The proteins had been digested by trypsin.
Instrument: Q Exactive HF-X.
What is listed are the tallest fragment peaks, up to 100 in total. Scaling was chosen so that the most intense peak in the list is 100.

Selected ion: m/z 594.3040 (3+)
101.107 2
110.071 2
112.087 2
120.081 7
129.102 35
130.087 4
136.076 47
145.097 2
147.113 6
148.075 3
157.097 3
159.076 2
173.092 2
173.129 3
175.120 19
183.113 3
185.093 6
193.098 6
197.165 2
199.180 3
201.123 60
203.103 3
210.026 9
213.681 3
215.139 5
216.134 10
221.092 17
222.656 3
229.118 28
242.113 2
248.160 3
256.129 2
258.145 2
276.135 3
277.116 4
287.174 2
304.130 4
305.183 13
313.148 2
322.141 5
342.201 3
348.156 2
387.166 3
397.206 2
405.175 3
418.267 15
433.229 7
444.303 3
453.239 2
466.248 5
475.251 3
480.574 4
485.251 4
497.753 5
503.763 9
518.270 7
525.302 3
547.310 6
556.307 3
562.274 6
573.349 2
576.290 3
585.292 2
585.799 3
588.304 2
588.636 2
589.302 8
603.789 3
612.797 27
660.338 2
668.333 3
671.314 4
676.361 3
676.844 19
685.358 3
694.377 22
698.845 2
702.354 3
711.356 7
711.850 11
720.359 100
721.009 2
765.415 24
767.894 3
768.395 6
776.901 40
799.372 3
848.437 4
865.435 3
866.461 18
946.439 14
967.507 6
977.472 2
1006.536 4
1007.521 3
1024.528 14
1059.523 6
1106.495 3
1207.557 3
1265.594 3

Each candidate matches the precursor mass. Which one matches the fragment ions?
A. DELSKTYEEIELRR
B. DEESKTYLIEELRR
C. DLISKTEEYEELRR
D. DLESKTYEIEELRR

Answer: C (DLISKTEEYEELRR). Matched b and y fragment ions: 5 for A, 5 for B, 14 for C and 7 for D.

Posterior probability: 99%
Ions assigned:
y1: 175.120
y3: 444.303
y3++: 222.656
y4: 573.349
y4++: 287.174
y6++: 433.229
y7++: 497.753
y8++: 562.274
y9++: 612.797
y10++: 676.844
y11++: 720.359
y11+++: 480.574
y12++: 776.901
y12+++: 518.270
b2: 229.118
b3: 342.201
y5-NH3: 685.358
y7-NH3: 977.472
y9-NH3: 1207.557
y9-H2O++: 603.789
y10-NH3++: 668.333
y11-H2O++: 711.356
y11-NH3++: 711.850
y12-H2O++: 767.894
y12-NH3++: 768.395
a2: 201.123
precursor-H2O+++: 588.304
precursor-NH3+++: 588.636
internal-SK: 216.134
immonium K: 101.107
immonium R-NH3: 112.087
immonium Y: 136.076